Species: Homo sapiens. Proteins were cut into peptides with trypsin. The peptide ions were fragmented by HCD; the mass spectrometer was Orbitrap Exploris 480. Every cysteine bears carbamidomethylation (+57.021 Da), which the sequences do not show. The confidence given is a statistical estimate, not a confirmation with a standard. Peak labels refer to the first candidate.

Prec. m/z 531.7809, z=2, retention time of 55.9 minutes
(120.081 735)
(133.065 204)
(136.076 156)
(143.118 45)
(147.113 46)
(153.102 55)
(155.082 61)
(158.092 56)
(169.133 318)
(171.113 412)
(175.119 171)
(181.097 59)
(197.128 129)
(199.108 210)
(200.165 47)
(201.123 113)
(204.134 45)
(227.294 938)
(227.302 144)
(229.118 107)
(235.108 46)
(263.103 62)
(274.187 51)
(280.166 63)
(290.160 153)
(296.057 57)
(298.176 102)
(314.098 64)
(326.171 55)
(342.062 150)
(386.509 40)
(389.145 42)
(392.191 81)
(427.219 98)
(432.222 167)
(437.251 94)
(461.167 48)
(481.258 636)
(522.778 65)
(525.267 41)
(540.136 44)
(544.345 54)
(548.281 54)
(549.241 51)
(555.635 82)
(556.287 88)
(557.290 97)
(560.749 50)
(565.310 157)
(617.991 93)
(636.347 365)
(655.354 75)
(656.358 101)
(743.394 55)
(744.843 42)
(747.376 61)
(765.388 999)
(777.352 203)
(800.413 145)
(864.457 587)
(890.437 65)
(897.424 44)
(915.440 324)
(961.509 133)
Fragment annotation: y1 at 175.119, y2 at 274.187, y3 at 437.251, y4 at 565.310, y5 at 636.347, y6 at 765.388, y7 at 864.457, y8 at 961.509, y8++ at 481.258, b2 at 199.108, b3 at 298.176, b4 at 427.219, y1-NH3 at 158.092, y4-NH3 at 548.281, y6-H2O at 747.376, b2-H2O at 181.097, b3-H2O at 280.166, a2 at 171.113, precursor-H2O++ at 522.778, PV-CO internal at 169.133, PV internal at 197.128, VE-CO internal at 201.123, VE internal at 229.118, PVE internal at 326.171, PVEAQ internal at 525.267, Imm-Y at 136.076
Proposed sequence: TPVEAQYVR (0.99)
Modified residues: none | Molecular formula: C47H75N13O15 | Precursor mass error: -3.1 ppm | Organism: Homo sapiens